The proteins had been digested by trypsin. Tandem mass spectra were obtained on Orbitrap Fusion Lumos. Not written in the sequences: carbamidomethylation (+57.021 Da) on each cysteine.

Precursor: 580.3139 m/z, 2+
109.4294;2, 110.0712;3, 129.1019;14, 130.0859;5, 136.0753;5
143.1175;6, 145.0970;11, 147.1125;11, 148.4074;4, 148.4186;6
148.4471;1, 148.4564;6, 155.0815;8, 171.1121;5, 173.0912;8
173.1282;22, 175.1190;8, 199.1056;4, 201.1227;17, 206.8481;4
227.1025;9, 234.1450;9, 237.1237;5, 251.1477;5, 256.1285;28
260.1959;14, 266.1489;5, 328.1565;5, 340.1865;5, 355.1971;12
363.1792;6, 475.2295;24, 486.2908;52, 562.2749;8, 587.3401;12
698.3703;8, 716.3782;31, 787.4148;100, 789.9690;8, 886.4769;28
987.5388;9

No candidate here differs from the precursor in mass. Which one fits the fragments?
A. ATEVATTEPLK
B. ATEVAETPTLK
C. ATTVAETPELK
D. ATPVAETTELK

Option C. Number of matched b and y ions: 6 for A, 4 for B, 9 for C and 4 for D.

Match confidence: 99%
Peaks accounted for: 787.4148 y7; 486.2908 y4; 716.3782 y6; 256.1285 b3-H2O; 886.4769 y8; 173.1282 internal-TV-CO; 201.1227 internal-TV; 260.1959 y2; 129.1019 y1-H2O; 587.3401 y5; 355.1971 b4-H2O; 145.0970 a2; 147.1125 y1; 227.1025 internal-PE; 987.5388 y9; 698.3703 y6-H2O; 173.0912 b2; 155.0815 b2-H2O; 143.1175 internal-VA-CO; 340.1865 internal-PEL; 171.1121 internal-VA; 130.0859 y1-NH3; 199.1056 internal-TP